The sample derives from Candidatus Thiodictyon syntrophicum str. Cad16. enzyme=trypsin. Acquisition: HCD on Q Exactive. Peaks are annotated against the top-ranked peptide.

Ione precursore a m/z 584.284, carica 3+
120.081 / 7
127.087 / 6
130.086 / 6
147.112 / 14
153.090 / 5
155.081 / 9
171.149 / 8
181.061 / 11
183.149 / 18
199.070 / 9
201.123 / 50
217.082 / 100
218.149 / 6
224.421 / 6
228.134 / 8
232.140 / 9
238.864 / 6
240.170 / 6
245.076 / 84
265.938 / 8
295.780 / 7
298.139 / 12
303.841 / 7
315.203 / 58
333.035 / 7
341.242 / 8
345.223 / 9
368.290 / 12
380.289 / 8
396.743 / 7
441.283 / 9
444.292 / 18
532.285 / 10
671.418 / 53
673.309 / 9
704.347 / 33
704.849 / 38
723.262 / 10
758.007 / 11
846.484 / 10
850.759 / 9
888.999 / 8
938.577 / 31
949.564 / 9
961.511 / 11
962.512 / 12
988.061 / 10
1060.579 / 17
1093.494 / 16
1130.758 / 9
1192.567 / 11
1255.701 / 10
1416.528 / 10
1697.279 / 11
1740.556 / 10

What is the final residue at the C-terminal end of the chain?
Lysine (K)

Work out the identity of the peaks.
ion	m/z
y1 +K	147.112
y2 +A	218.149
y3 +P	315.203
y7	846.484
y8 +D	961.511
y9 +V	1060.579
y12++ +SEM	704.347
b2 +DE	245.076
y1-NH3	130.086
y2-NH3	201.123
a2	217.082
int. DFLR	532.285
immonium F	120.081
y12++ iso1	704.849
y8 iso1	962.512

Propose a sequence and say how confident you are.
  DEVSEMVDFLRDPAK, 99%
Another precursor seems to contribute: DLGPINLVIGR [z=2] - y2 232.140, y3 345.223, y4 444.292, y6 671.418, y9 938.577